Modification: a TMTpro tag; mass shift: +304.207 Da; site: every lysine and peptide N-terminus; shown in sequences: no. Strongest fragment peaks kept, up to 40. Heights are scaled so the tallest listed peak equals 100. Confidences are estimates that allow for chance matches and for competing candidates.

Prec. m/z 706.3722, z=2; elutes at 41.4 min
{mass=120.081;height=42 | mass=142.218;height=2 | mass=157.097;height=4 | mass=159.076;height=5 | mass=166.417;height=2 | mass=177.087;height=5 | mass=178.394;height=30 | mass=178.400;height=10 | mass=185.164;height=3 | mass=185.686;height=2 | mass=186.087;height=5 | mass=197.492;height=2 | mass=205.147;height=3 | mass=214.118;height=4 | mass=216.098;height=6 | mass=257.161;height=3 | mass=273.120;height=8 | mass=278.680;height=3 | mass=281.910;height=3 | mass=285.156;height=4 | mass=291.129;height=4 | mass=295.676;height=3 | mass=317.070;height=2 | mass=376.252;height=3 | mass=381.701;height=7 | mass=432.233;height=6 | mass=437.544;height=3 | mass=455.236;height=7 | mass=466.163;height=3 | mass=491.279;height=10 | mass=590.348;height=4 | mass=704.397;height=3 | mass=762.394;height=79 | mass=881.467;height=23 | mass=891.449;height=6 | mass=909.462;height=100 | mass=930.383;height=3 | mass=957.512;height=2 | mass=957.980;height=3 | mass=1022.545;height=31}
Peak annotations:
177.09,y2 +AS
291.13,y4 +GG
376.25,b1 +A
491.28,b2 +D
590.35,b3 +V
762.39,b5 +DG
909.46,b6 +F
1022.55,b7 +L
159.08,y2-H2O
216.10,y3-H2O
273.12,y4-H2O
891.45,b6-H2O
881.47,a6
157.10,internal VG
186.09,internal GGA
214.12,internal VGG
285.16,internal VGGA
120.08,Imm-F
Sequences that fit:
* ADVDGFLVGGAS (0.99)
PTMs: only the fixed ones
Monoisotopic mass: 1410.7315 Da
Precursor error: -1.2 ppm
Intensity explained: 76%
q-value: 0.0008
From protein: Triosephosphate isomerase (TPI1, P00942)
Residues: 224-235
Taxon: Saccharomyces cerevisiae
Cleavage: one end was not made by the enzyme

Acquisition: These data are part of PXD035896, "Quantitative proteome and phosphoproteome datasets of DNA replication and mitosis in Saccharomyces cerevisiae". The analysed material came from Saccharomyces cerevisiae. Recorded for this sample: strain: W303; material: cells; genotype: wild type; medium: YEPD (yeast extract, peptone, glucose); method: TMT isobaric labelling. The protease here was trypsin. Note that fragmentation was by HCD.